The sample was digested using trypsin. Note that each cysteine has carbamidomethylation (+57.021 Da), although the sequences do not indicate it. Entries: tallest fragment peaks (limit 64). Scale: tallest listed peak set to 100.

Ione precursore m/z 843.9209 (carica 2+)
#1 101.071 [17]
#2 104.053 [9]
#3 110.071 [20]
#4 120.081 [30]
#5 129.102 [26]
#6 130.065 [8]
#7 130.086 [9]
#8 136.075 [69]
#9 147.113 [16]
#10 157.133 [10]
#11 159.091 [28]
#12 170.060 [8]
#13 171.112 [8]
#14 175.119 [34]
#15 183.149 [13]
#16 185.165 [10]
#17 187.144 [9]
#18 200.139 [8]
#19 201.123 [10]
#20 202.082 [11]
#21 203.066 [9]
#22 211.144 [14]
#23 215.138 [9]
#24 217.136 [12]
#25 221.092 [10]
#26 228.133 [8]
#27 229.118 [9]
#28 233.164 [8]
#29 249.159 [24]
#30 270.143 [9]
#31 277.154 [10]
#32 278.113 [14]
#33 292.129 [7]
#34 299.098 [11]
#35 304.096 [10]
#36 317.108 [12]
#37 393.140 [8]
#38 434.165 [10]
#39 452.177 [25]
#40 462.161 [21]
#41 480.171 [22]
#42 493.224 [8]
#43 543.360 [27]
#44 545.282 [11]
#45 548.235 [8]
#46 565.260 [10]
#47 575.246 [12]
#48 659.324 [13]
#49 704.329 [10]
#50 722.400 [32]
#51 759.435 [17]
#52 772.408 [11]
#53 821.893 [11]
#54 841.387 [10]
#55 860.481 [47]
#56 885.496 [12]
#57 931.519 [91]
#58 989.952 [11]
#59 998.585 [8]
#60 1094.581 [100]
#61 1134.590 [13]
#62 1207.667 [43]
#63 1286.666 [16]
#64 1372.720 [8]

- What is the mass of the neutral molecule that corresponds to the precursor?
  Computed: 1685.827 Da. Method: (m/z − 1.00728) × 2.

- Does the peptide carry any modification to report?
  No, nothing to report.

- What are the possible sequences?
  SDGGYLYATTDLAALR, high, 99%

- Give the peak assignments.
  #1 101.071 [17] ?
#2 104.053 [9] ?
#3 110.071 [20] ?
#4 120.081 [30] ?
#5 129.102 [26] ?
#6 130.065 [8] ?
#7 130.086 [9] ?
#8 136.075 [69] immonium Y
#9 147.113 [16] ?
#10 157.133 [10] ?
#11 159.091 [28] ?
#12 170.060 [8] ?
#13 171.112 [8] ?
#14 175.119 [34] y1
#15 183.149 [13] ?
#16 185.165 [10] ?
#17 187.144 [9] ?
#18 200.139 [8] ?
#19 201.123 [10] int DL-28
#20 202.082 [11] ?
#21 203.066 [9] b2
#22 211.144 [14] ?
#23 215.138 [9] ?
#24 217.136 [12] ?
#25 221.092 [10] int GY
#26 228.133 [8] ?
#27 229.118 [9] int DL
#28 233.164 [8] ?
#29 249.159 [24] int YL-28
#30 270.143 [9] ?
#31 277.154 [10] int YL
#32 278.113 [14] int GGY
#33 292.129 [7] ?
#34 299.098 [11] b4-18
#35 304.096 [10] ?
#36 317.108 [12] b4
#37 393.140 [8] int DGGY
#38 434.165 [10] ?
#39 452.177 [25] a5
#40 462.161 [21] b5-18
#41 480.171 [22] b5
#42 493.224 [8] ?
#43 543.360 [27] y5
#44 545.282 [11] ?
#45 548.235 [8] ?
#46 565.260 [10] ?
#47 575.246 [12] b6-18
#48 659.324 [13] ?
#49 704.329 [10] ?
#50 722.400 [32] ?
#51 759.435 [17] y7
#52 772.408 [11] ?
#53 821.893 [11] ?
#54 841.387 [10] ?
#55 860.481 [47] y8
#56 885.496 [12] ?
#57 931.519 [91] y9
#58 989.952 [11] ?
#59 998.585 [8] ?
#60 1094.581 [100] y10
#61 1134.590 [13] ?
#62 1207.667 [43] y11
#63 1286.666 [16] ?
#64 1372.720 [8] ?

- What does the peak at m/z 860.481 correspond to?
  m/z 860.481 is assigned as y8, that is, the last 8 residues (TTDLAALR), charge 1+.

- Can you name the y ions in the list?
  y1, y5, y7, y8, y9, y10 and y11.

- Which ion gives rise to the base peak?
  m/z 1094.581 represents y10, namely the last 10 residues (YATTDLAALR), charge 1+.

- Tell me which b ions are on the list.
  b2, b4 and b5.